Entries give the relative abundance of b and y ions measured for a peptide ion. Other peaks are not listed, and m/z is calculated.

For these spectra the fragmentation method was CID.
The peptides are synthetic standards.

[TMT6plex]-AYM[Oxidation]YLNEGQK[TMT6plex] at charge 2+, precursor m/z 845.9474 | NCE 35
(376.276 40) [y_1+] (464.271 20) [b_2+] (561.356 100) [y_3+]
(611.306 40) [b_3+] (690.398 20) [y_4+] (804.441 80) [y_5+]
(887.453 20) [b_5+] (917.525 20) [y_6+] (1001.496 20) [b_6+]
(1080.589 40) [y_7+] (1130.539 60) [b_7+]

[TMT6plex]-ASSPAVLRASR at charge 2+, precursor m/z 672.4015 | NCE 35
(262.151 3) [y_2+] (301.207 10) [b_1+] (333.188 7) [y_3+]
(386.743 2) [y_7++] (388.239 11) [b_2+] (435.269 3) [y_8++]
(475.271 18) [b_3+] (478.785 2) [y_9++] (489.289 5) [y_4+]
(506.311 15) [b_8++] (522.301 5) [y_10++] (541.830 8) [b_9++]
(572.324 8) [b_4+] (585.346 39) [b_10++] (602.373 10) [y_5+]
(643.361 100) [b_5+] (701.442 3) [y_6+] (742.430 13) [b_6+]
(772.479 5) [y_7+] (855.514 10) [b_7+] (869.532 18) [y_8+]
(956.564 5) [y_9+] (1011.615 8) [b_8+] (1043.596 10) [y_10+]
(1082.652 2) [b_9+] (1169.684 25) [b_10+]

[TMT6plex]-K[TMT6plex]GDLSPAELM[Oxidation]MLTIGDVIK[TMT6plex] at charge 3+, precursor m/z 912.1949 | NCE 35
(376.276 18) [y_1+] (380.742 5) [y_5++] (480.300 2) [b_5++]
(489.360 22) [y_2+] (564.345 3) [b_7++] (587.428 2) [b_1+]
(588.428 19) [y_3+] (628.866 11) [b_8++] (683.388 1) [y_10++]
(685.408 19) [b_9++] (703.455 20) [y_4+] (758.926 29) [b_10++]
(759.477 27) [b_3+] (760.477 100) [y_5+] (824.446 48) [b_11++]
(839.970 1) [y_13++] (872.561 5) [b_4+] (873.561 28) [y_6+]
(880.988 87) [b_12++] (888.496 3) [y_14++] (932.012 36) [y_15++]
(959.593 8) [b_5+] (974.608 37) [y_7+] (988.054 26) [b_14++]
(1016.565 26) [b_15++] (1074.578 34) [y_18++] (1087.692 10) [y_8+]
(1123.612 43) [b_17++] (1127.682 2) [b_7+] (1180.155 36) [b_18++]
(1218.733 6) [y_9+] (1256.725 5) [b_8+] (1365.768 2) [y_10+]
(1369.809 4) [b_9+] (1478.852 1) [y_11+] (1516.844 1) [b_10+]
(1647.885 1) [b_11+]

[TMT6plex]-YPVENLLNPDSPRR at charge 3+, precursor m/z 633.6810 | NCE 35
(214.640 2) [y_3++] (258.156 100) [y_4++] (364.196 10) [y_6++]
(393.234 15) [b_1+] (421.217 6) [y_7++] (428.273 2) [y_3+]
(477.759 4) [y_8++] (490.286 2) [b_2+] (515.305 17) [y_4+]
(534.301 2) [y_9++] (589.355 18) [b_3+] (591.323 13) [y_10++]
(718.397 21) [b_4+] (727.385 20) [y_6+] (753.905 38) [y_13++]
(832.440 38) [b_5+] (841.427 10) [y_7+] (862.962 22) [b_13++]
(945.524 19) [b_6+] (954.512 2) [y_8+] (1058.608 8) [b_7+]
(1172.651 10) [b_8+] (1384.731 35) [b_10+]

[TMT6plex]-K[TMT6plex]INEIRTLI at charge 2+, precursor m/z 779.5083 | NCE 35
(429.756 1) [y_7++] (472.302 15) [b_4++] (502.335 11) [y_4+]
(528.845 8) [b_5++] (587.428 20) [b_1+] (606.895 24) [b_6++]
(615.419 100) [y_5+] (657.419 11) [b_7++] (700.512 32) [b_2+]
(713.961 20) [b_8++] (744.461 5) [y_6+] (814.555 14) [b_3+]
(858.504 9) [y_7+] (943.598 91) [b_4+] (971.588 16) [y_8+]
(1056.682 7) [b_5+]

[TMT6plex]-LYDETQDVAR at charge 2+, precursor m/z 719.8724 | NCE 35
(246.156 2) [y_2+] (343.254 23) [b_1+] (345.224 42) [y_3+]
(409.704 1) [y_7++] (460.251 7) [y_4+] (467.217 1) [y_8++]
(506.318 15) [b_2+] (588.310 9) [y_5+] (621.345 100) [b_3+]
(689.358 50) [y_6+] (750.387 25) [b_4+] (818.400 74) [y_7+]
(851.435 11) [b_5+] (933.427 16) [y_8+] (979.493 9) [b_6+]
(1094.520 82) [b_7+] (1096.491 39) [y_9+] (1193.589 10) [b_8+]
(1264.626 14) [b_9+]

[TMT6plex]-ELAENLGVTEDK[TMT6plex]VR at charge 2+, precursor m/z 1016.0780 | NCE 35
(359.213 14) [b_1+] (472.297 18) [b_2+] (543.334 20) [b_3+]
(566.830 1) [y_8++] (631.445 100) [y_3+] (672.377 28) [b_4+]
(680.393 4) [y_10++] (744.915 16) [y_11++] (746.472 35) [y_4+]
(780.433 3) [y_12++] (786.419 40) [b_5+] (836.975 33) [y_13++]
(875.515 6) [y_5+] (879.488 6) [b_12++] (899.504 32) [b_6+]
(929.022 23) [b_13++] (956.525 30) [b_7+] (976.562 33) [y_6+]
(1055.593 27) [b_8+] (1075.631 7) [y_7+] (1132.652 45) [y_8+]
(1156.641 8) [b_9+] (1245.736 23) [y_9+] (1285.684 12) [b_10+]
(1359.779 30) [y_10+] (1400.711 85) [b_11+] (1488.822 20) [y_11+]
(1559.859 19) [y_12+] (1672.943 19) [y_13+] (1757.969 4) [b_12+]
(1857.037 27) [b_13+]

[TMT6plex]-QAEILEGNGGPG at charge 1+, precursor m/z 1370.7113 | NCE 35
(429.266 6) [b_2+] (558.308 40) [b_3+] (671.393 45) [b_4+]
(700.326 2) [y_8+] (784.477 46) [b_5+] (913.519 88) [b_6+]
(970.541 23) [b_7+] (1013.490 2) [y_11+] (1084.584 57) [b_8+]
(1141.605 42) [b_9+] (1198.627 100) [b_10+] (1295.679 7) [b_11+]

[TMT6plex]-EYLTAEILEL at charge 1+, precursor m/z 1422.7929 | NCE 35
(522.276 5) [b_2+] (635.360 12) [b_3+] (736.408 12) [b_4+]
(807.445 17) [b_5+] (936.488 71) [b_6+] (1049.572 98) [b_7+]
(1162.656 82) [b_8+] (1291.698 100) [b_9+]

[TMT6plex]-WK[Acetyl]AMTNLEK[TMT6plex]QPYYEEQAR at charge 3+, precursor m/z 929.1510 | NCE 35
(316.654 1) [y_5++] (329.200 2) [b_3++] (374.215 7) [y_3+]
(394.720 1) [b_4++] (398.185 3) [y_6++] (416.250 14) [b_1+]
(445.244 2) [b_5++] (502.265 2) [b_6++] (503.257 12) [y_4+]
(528.243 4) [y_8++] (558.807 7) [b_7++] (586.355 20) [b_2+]
(592.273 2) [y_9++] (623.329 2) [b_8++] (632.300 7) [y_5+]
(657.392 18) [b_3+] (770.901 31) [y_10++] (788.433 28) [b_4+]
(795.363 14) [y_6+] (801.958 31) [b_9++] (835.423 100) [y_11++]
(865.987 64) [b_10++] (889.480 20) [b_5+] (891.965 17) [y_12++]
(914.513 20) [b_11++] (948.986 6) [y_13++] (958.427 10) [y_7+]
(996.045 14) [b_12++] (999.510 18) [y_14++] (1003.523 11) [b_6+]
(1055.479 61) [y_8+] (1065.030 9) [y_15++] (1077.577 13) [b_13++]
(1100.549 27) [y_16++] (1116.607 10) [b_7+] (1142.098 16) [b_14++]
(1183.538 13) [y_9+] (1185.602 35) [y_17++] (1206.619 28) [b_15++]
(1245.650 14) [b_8+] (1270.648 14) [b_16++] (1306.167 15) [b_17++]
(1540.796 4) [y_10+] (1602.908 2) [b_9+] (1669.838 12) [y_11+]
(1730.966 2) [b_10+] (1998.013 1) [y_14+]

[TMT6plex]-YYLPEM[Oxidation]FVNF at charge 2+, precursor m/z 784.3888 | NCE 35
(280.129 16) [y_2+] (379.198 3) [y_3+] (393.234 3) [b_1+]
(526.266 4) [y_4+] (556.297 12) [b_2+] (669.381 100) [b_3+]
(673.301 4) [y_5+] (766.434 18) [b_4+] (895.476 10) [b_5+]
(899.397 54) [y_7+] (1012.481 7) [y_8+] (1042.512 26) [b_6+]
(1175.544 1) [y_9+] (1189.580 16) [b_7+] (1288.649 68) [b_8+]

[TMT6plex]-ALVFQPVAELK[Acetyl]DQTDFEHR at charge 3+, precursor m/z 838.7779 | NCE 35
(294.648 2) [y_4++] (301.207 5) [b_1+] (312.178 14) [y_2+]
(414.291 17) [b_2+] (441.220 13) [y_3+] (466.715 8) [y_7++]
(513.360 21) [b_3+] (524.228 4) [y_8++] (588.289 31) [y_4+]
(609.281 10) [y_9++] (660.428 17) [b_4+] (665.823 9) [y_10++]
(703.316 18) [y_5+] (730.344 8) [y_11++] (734.442 3) [b_11++]
(765.863 18) [y_12++] (788.487 100) [b_5+] (791.956 11) [b_12++]
(804.363 23) [y_6+] (863.923 9) [y_14++] (885.540 2) [b_6+]
(906.509 6) [b_14++] (932.422 23) [y_7+] (984.608 14) [b_7+]
(1001.487 4) [y_16++] (1047.449 26) [y_8+] (1051.021 5) [y_17++]
(1055.645 7) [b_8+] (1184.688 20) [b_9+] (1217.555 24) [y_9+]
(1297.772 12) [b_10+] (1330.639 3) [y_10+] (1459.681 4) [y_11+]
(1467.877 3) [b_11+] (1530.718 6) [y_12+] (1582.904 3) [b_12+]
(1726.839 2) [y_14+]

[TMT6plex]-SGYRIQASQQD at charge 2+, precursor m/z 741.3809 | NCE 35
(262.103 2) [y_2+] (317.202 3) [b_1+] (374.224 3) [b_2+]
(390.162 1) [y_3+] (403.740 2) [b_5++] (467.769 10) [b_6++]
(477.194 2) [y_4+] (503.288 5) [b_7++] (537.287 17) [b_3+]
(546.804 10) [b_8++] (548.231 12) [y_5+] (554.773 2) [y_9++]
(583.283 2) [y_10++] (610.833 29) [b_9++] (674.862 100) [b_10++]
(676.290 17) [y_6+] (693.388 18) [b_4+] (789.374 9) [y_7+]
(806.472 4) [b_5+] (934.531 9) [b_6+] (945.475 3) [y_8+]
(1005.568 6) [b_7+] (1092.600 5) [b_8+] (1108.538 1) [y_9+]
(1165.560 6) [y_10+] (1220.658 12) [b_9+]